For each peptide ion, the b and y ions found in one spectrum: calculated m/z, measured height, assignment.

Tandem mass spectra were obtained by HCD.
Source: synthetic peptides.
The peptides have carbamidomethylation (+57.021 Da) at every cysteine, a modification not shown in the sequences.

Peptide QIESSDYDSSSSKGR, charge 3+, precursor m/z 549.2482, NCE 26
175.119	9	y1
224.137	44	y4^2
232.140	30	y2
242.150	79	b2
267.653	18	y5^2
311.169	27	y6^2
354.685	172	y7^2
360.235	18	y3
371.193	17	b3
412.199	152	y8^2
447.267	40	y4
493.731	273	y9^2
534.299	77	y5
551.244	293	y10^2
594.760	537	y11^2
621.331	63	y6
638.276	999	y12^2
660.284	11	b6
702.797	831	y13^2
707.802	5	b13^2
708.363	110	y7
759.339	69	y14^2
823.390	81	y8
986.454	22	y9
1101.481	12	y10
1188.513	4	y11

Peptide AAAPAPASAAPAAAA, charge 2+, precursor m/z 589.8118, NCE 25
143.081	269	b2
161.092	650	y2
214.119	419	b3
232.129	137	y3
311.171	319	b4
382.208	687	b5
400.219	909	y5
471.256	227	y6
550.298	105	b7
629.325	120	y8
637.330	330	b8
708.367	526	b9
779.405	923	b10
797.415	566	y10
876.457	358	b11
947.495	641	b12
965.505	144	y12
1018.532	999	b13
1089.569	59	b14

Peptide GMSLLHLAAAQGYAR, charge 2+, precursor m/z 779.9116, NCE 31
175.119	125	y1
189.069	82	b2
246.156	29	y2
276.101	303	b3
389.185	126	b4
466.241	81	y4
502.269	61	b5
529.281	324	y10^2
585.823	53	y11^2
594.299	140	y5
639.328	270	b6
642.365	32	y12^2
665.337	159	y6
685.881	62	y13^2
736.374	331	y7
752.412	188	b7
807.411	999	y8
823.449	83	b8
894.487	45	b9
920.495	794	y9
965.524	27	b10
1057.554	786	y10
1093.582	17	b11
1150.604	15	b12
1170.638	179	y11
1283.722	18	y12
1370.754	17	y13

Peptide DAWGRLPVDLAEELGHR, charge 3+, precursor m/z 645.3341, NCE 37
156.593	22	y2^2
175.119	476	y1
185.103	31	y3^2
187.071	149	b2
241.645	40	y4^2
293.640	23	b5^2
306.167	19	y5^2
312.178	41	y2
350.182	38	b6^2
369.199	539	y3
370.688	18	y6^2
373.151	61	b3
398.709	66	b7^2
406.206	57	y7^2
430.172	22	b4
448.243	30	b8^2
462.749	21	y8^2
482.283	615	y4
505.756	87	b9^2
520.262	28	y9^2
562.298	58	b10^2
569.796	4	y10^2
586.273	239	b5
597.817	25	b11^2
611.326	598	y5
618.323	18	y11^2
662.338	20	b12^2
699.357	329	b6
740.369	777	y6
752.915	17	y13^2
781.426	279	y14^2
796.410	16	b7
811.406	722	y7
874.466	264	y15^2
895.478	206	b8
924.490	227	y8
1010.505	999	b9
1039.517	222	y9
1123.589	98	b10
1138.585	42	y10
1194.627	60	b11
1235.638	47	y11
1323.669	21	b12
1348.722	13	y12
1452.712	21	b13
1622.817	6	b15

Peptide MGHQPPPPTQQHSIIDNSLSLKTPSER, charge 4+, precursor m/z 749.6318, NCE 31
175.119	93	y1
324.650	19	b6^2
326.128	519	b3
359.198	33	y6^2
373.176	21	b7^2
415.740	17	y7^2
454.187	805	b4
459.256	75	y8^2
488.246	202	y4
515.798	31	y9^2
551.240	58	b5
559.314	27	y10^2
589.294	294	y5
616.336	103	y11^2
648.292	17	b6
655.979	15	b18^3
673.849	36	y12^2
717.389	233	y6
718.710	15	y19^3
730.391	65	y13^2
751.061	35	y20^3
760.379	25	b21^3
783.412	330	y21^3
786.933	40	y14^2
815.763	406	y22^3
825.414	22	b15^2
830.449	217	y15^2
830.473	217	y7
836.760	26	b23^3
848.114	999	y23^3
882.928	23	b16^2
898.979	79	y16^2
917.505	239	y8
983.465	37	b18^2
1030.589	43	y9
1117.621	50	y10
1126.088	40	y20^2
1174.614	152	y21^2
1223.140	41	y22^2
1231.664	43	y11
1346.679	46	b25^2
1346.691	46	y12
1459.775	22	y13

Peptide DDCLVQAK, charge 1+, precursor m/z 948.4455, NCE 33
147.113	54	y1
218.150	105	y2
231.061	41	b2
346.208	393	y3
391.092	999	b3
445.277	270	y4
504.176	551	b4
558.361	58	y5
603.244	298	b5
718.392	116	y6
731.303	35	b6
802.340	89	b7
833.419	44	y7

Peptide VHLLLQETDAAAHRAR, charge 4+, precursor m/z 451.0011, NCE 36
175.119	166	y1
237.135	430	b2
246.156	63	y2
305.680	90	y5^2
341.199	139	y6^2
350.219	889	b3
376.717	999	y7^2
434.231	462	y8^2
463.303	502	b4
484.755	511	y9^2
522.290	130	y14^3
539.316	30	y4
549.276	359	y10^2
576.387	262	b5
610.353	18	y5
613.305	80	y11^2
704.445	29	b6

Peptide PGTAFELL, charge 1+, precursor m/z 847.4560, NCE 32
155.081	201	b2
245.186	118	y2
256.129	745	b3
327.166	999	b4
474.235	515	b5
603.277	968	b6
716.361	489	b7

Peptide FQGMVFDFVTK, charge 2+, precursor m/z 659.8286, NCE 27
147.113	31	y1
248.160	60	y2
276.134	474	b2
333.156	193	b3
347.229	36	y3
428.234	6	y7^2
464.196	36	b4
494.297	72	y4
563.265	24	b5
586.294	42	y10^2
609.324	74	y5
710.333	5	b6
756.393	259	y6
855.461	232	y7
986.502	88	y8
1043.523	999	y9
1171.582	17	y10